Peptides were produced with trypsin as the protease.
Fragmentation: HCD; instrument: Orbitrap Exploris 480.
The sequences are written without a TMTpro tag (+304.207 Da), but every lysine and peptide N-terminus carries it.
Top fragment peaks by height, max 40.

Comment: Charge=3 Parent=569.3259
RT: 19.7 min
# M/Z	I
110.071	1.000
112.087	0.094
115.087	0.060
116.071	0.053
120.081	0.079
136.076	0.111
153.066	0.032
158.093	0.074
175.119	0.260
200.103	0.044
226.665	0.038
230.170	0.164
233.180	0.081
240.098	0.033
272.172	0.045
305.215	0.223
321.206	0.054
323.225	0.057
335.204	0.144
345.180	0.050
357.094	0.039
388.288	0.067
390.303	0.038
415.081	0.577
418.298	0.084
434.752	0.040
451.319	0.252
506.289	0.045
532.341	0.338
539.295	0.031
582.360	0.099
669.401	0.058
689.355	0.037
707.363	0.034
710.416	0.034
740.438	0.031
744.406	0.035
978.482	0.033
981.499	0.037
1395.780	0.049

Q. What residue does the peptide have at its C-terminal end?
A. Lysine (K).

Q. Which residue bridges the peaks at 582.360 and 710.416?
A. The spacing of 128.056 matches glutamine (Q), whose residue mass is 128.059.

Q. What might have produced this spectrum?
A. LNHAQQQMK - near certain

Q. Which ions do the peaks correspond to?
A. 110.071 [imm. H], 200.103 [int AQ], 305.215 [whole tag], 335.204 [b3²⁺], 390.303 [a1], 418.298 [b1], 434.752 [b5²⁺], 451.319 [y1], 532.341 [b2], 582.360 [y2], 669.401 [b3], 710.416 [y3], 740.438 [b4]

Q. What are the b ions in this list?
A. b1, b2, b3, b4 and b5.

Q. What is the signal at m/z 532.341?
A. You are looking at b2 at m/z 532.341, which corresponds to the first 2 residues (LN), charge 1+.

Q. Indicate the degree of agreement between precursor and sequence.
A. Compared with the calculated m/z (569.3270), the error amounts to -1.9 ppm.